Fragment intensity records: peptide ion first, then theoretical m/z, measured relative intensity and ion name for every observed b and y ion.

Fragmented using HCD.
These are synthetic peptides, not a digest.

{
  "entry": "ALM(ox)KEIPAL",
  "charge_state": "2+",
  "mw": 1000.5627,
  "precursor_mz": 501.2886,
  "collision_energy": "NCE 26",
  "mz": [132.1019, 185.1284, 203.1390, 300.1918, 332.1638, 351.6964, 400.2227, 409.2280, 413.2758, 435.7413, 460.2588, 465.7701, 589.3014, 670.4134, 702.3855, 799.4382, 817.4488, 870.4753],
  "intensity": [37, 18, 6, 90, 5, 3, 27, 2, 3, 17, 5, 8, 21, 9, 100, 4, 38, 57],
  "assignment": ["y1", "b2", "y2", "y3", "b3", "b6++", "b7++", "y7++", "y4", "b8++", "b4", "y8++", "b5", "y6", "b6", "b7", "y7", "b8"]
}

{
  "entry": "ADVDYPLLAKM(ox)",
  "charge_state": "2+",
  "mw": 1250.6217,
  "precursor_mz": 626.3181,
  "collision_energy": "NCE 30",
  "mz": [166.0532, 187.0713, 286.1397, 294.1482, 344.7068, 365.1853, 401.1667, 426.2384, 478.2694, 564.2300, 591.3535, 661.2828, 688.4062, 851.4695, 887.4509, 966.4965, 1065.5649],
  "intensity": [8, 23, 12, 30, 8, 28, 32, 9, 15, 8, 8, 1, 100, 23, 2, 24, 5],
  "assignment": ["y1", "b2", "b3", "y2", "y6++", "y3", "b4", "y7++", "y4", "b5", "y5", "b6", "y6", "y7", "b8", "y8", "y9"]
}

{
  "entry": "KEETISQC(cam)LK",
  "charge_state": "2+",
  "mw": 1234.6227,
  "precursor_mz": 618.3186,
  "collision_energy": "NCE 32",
  "mz": [147.1128, 258.1448, 260.1969, 387.1874, 408.7085, 420.2275, 488.2351, 488.7238, 548.2861, 601.3192, 635.3181, 688.3512, 748.4022, 816.4098, 849.4499, 976.4404, 978.4924, 1089.5245, 1107.5350],
  "intensity": [37, 22, 22, 19, 4, 46, 9, 6, 17, 30, 100, 7, 37, 15, 52, 15, 93, 20, 85],
  "assignment": ["y1", "b2", "y2", "b3", "b7++", "y3", "b4", "b8++", "y4", "b5", "y5", "b6", "y6", "b7", "y7", "b8", "y8", "b9", "y9"]
}

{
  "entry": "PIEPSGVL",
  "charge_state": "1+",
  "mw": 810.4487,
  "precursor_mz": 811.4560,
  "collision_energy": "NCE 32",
  "mz": [211.1441, 231.1703, 288.1918, 340.1867, 375.2238, 437.2395, 472.2766, 524.2715, 581.2930, 601.3192, 680.3614],
  "intensity": [24, 2, 2, 42, 4, 4, 100, 5, 14, 9, 19],
  "assignment": ["b2", "y2", "y3", "b3", "y4", "b4", "y5", "b5", "b6", "y6", "b7"]
}

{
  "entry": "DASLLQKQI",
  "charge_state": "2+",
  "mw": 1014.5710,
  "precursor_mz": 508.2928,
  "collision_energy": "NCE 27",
  "mz": [132.1019, 187.0713, 260.1605, 274.1034, 387.1874, 388.2554, 500.2715, 516.3140, 628.3301, 629.3981, 742.4822, 756.4250, 829.5142, 884.4836],
  "intensity": [73, 100, 39, 75, 37, 65, 43, 57, 22, 90, 22, 20, 45, 73],
  "assignment": ["y1", "b2", "y2", "b3", "b4", "y3", "b5", "y4", "b6", "y5", "y6", "b7", "y7", "b8"]
}

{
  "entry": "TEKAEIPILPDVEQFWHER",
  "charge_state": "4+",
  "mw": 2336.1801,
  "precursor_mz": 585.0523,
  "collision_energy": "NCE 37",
  "mz": [175.1190, 221.1139, 231.0975, 304.1616, 359.1925, 385.2082, 430.2296, 441.2205, 448.2107, 516.2383, 559.2722, 565.7725, 623.2860, 627.2997, 671.8124, 728.3544, 769.4091, 774.3682, 882.4931, 902.4268, 1031.4694, 1130.5377, 1245.5647, 1342.6174],
  "intensity": [34, 4, 8, 23, 4, 30, 9, 62, 24, 10, 38, 37, 24, 64, 100, 25, 28, 75, 66, 63, 66, 29, 39, 27],
  "assignment": ["y1", "y3++", "b2", "y2", "b3", "b7++", "b4", "y3", "y10+++", "y7++", "b5", "y8++", "y9++", "y4", "y10++", "y11++", "b7", "y5", "b8", "y6", "y7", "y8", "y9", "y10"]
}

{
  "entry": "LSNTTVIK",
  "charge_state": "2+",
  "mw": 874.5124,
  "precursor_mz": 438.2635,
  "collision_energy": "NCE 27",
  "mz": [147.1128, 201.1234, 260.1969, 359.2653, 416.2140, 460.3130, 561.3607, 616.3301, 675.4036, 762.4356],
  "intensity": [9, 26, 9, 3, 5, 7, 12, 2, 64, 100],
  "assignment": ["y1", "b2", "y2", "y3", "b4", "y4", "y5", "b6", "y6", "y7"]
}

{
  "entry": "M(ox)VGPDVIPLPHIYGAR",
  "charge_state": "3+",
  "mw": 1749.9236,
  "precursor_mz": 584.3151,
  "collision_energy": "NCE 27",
  "mz": [175.1190, 247.1111, 303.1775, 304.1326, 358.6956, 407.2219, 463.7640, 466.2408, 512.2903, 516.2123, 568.8324, 579.3250, 586.8102, 615.2807, 618.3666, 675.8801, 716.3839, 724.4064, 728.3647, 752.9172, 802.4514, 813.4366, 926.5207, 938.5016, 1023.5734, 1136.6575],
  "intensity": [2, 68, 3, 34, 4, 50, 2, 11, 57, 3, 31, 15, 1, 10, 5, 4, 7, 28, 10, 43, 4, 36, 5, 2, 100, 7],
  "assignment": ["y1", "b2", "y3", "b3", "y6++", "y7++", "y8++", "y4", "y9++", "b5", "y10++", "y5", "b11++", "b6", "y11++", "y12++", "y6", "y13++", "b7", "y14++", "y15++", "y7", "y8", "b9", "y9", "y10"]
}

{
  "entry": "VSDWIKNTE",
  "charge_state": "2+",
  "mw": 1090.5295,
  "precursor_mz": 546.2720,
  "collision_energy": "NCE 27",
  "mz": [148.0604, 187.1077, 249.1081, 302.1347, 363.1510, 365.2001, 395.7083, 488.2140, 491.2460, 601.2980, 604.3301, 790.4094, 905.4363, 944.4836, 992.4683],
  "intensity": [26, 57, 12, 24, 9, 25, 11, 20, 86, 12, 78, 59, 100, 11, 80],
  "assignment": ["y1", "b2", "y2", "b3", "y3", "b6++", "y6++", "b4", "y4", "b5", "y5", "y6", "y7", "b8", "y8"]
}